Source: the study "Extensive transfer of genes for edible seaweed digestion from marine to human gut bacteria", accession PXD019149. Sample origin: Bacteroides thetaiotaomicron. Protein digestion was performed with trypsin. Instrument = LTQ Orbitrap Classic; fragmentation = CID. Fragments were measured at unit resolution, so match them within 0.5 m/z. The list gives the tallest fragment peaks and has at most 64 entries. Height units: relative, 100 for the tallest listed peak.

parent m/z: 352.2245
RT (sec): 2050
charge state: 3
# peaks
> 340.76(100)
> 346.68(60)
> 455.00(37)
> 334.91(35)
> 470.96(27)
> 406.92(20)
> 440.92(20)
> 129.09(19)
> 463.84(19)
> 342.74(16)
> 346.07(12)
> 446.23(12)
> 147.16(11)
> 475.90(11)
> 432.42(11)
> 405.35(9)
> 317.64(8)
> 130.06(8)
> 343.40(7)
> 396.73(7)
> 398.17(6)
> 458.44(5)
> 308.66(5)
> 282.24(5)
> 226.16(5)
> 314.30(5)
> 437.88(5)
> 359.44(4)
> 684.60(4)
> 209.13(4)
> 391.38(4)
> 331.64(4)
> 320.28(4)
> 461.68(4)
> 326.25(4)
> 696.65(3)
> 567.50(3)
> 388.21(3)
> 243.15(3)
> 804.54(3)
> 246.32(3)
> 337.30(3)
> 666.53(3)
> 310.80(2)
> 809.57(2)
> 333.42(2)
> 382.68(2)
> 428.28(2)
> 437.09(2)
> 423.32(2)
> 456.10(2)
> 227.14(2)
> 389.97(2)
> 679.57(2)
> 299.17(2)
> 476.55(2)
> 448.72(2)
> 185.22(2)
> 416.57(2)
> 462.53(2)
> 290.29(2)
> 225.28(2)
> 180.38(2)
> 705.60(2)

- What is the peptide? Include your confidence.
  NKKPEVIVK (0.99)

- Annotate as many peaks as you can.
  129.09  y1-H2O
147.16  y1
243.15  b2
246.32  y2
342.74  y6++
359.44  y3
405.35  b7++
406.92  y7++
446.23  b8-NH3++ or b8-H2O++
455.00  b8++
458.44  y4
470.96  y8++
684.60  y6
809.57  b7

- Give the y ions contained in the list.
  y1, y2, y3, y4, y6, y7 and y8.